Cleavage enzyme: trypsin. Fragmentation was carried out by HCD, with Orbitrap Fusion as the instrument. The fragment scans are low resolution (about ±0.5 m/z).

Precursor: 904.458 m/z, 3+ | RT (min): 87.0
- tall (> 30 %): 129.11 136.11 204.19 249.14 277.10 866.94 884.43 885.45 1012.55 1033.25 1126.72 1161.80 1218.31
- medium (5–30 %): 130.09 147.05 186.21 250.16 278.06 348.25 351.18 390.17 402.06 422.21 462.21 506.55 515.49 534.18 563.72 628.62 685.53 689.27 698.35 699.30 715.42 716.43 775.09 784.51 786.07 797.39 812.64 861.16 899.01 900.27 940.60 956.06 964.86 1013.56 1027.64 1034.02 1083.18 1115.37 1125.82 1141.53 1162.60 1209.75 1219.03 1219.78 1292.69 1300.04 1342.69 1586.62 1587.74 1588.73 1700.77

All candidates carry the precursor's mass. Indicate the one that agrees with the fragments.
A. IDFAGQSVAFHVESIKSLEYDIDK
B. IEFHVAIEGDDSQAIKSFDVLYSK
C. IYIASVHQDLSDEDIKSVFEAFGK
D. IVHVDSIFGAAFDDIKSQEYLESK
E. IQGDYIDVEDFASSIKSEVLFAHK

C: IYIASVHQDLSDEDIKSVFEAFGK.

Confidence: 99%
Annotated peaks: b2 = 277.10; a2 = 249.14; y21^2 = 1161.80; y1-18 = 129.11; y18^2 = 1033.25; y8 = 884.43; y2 = 204.19; imm Y = 136.11; y23^3 = 866.94; y22^2 = 1218.31; y8 M+1 = 885.45; y9 = 1012.55; y22^3 = 812.64; y3 = 351.18; y4 = 422.21; b3 = 390.17; b14 M+1 = 1587.74; b14 = 1586.62; y6 = 698.35; y17^2 = 964.86; y7 = 797.39; b7 = 784.51; b9 = 1027.64; y23^2 = 1300.04; y16^2 = 900.27; y5-17 = 534.18; b12 = 1342.69; y1 = 147.05; y18^3 = 689.27; y12^2 = 685.53